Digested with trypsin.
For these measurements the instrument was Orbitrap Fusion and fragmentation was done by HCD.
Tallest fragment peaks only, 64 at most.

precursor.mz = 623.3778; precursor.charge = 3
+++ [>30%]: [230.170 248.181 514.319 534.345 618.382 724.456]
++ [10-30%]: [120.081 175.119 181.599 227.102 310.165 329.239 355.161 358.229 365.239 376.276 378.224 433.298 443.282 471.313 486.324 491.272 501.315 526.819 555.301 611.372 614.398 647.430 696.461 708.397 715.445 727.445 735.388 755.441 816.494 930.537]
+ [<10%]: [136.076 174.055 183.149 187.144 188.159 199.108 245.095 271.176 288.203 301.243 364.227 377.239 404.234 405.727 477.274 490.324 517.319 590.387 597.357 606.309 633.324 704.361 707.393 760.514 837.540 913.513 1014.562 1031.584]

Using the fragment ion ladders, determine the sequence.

Precursor (3+) at m/z 623.3778: neutral mass 1867.112 Da.

The y series is read from the C-terminus and starts from water plus a proton (19.018):
y1 175.119: +156.101 = R
y2 288.203: +113.084 = L/I
y4 501.315: +213.112 = maybe G + R, or N + V; order not shown
y5 614.398: +113.083 = L/I
y6 715.445: +101.047 = T
y7 816.494: +101.049 = T
y8 930.537: +114.043 = N
y9 1031.584: +101.047 = T
MH+ - last y ion: 836.53 = a gap (residues unknown)

Take a proton (1.007) as the start and read the b series from the N-terminus:
b1 329.239: +328.232 = V with the terminal +229.16
b2 443.282: +114.043 = N
b3 514.319: +71.037 = A
b4 611.372: +97.053 = P
b5 724.456: +113.084 = L/I
b6 837.540: +113.084 = L/I

That gives (tmt)-VNAPLLTNTTL[213.112 Da]LR; these steps do not settle the rest. I and L are not distinguished.

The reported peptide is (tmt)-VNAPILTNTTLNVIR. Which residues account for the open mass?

NV weighs 213.111, for the gap of 213.112.
Total: 1867.109 Da calculated, 1867.112 Da from the precursor.

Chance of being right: 99%
Ion assignments: 514.319 b3, 230.170 whole tag, 724.456 b5, 443.282 b2, 175.119 y1, 486.324 a3, 611.372 b4, 696.461 a5, 358.229 y6^2, 614.398 y5, 715.445 y6, 329.239 b1, 501.315 y4, 816.494 y7, 930.537 y8, 1031.584 y9, 837.540 b6, 1014.562 y9-NH3, 271.176 y2-NH3, 301.243 a1, 288.203 y2, 913.513 y8-NH3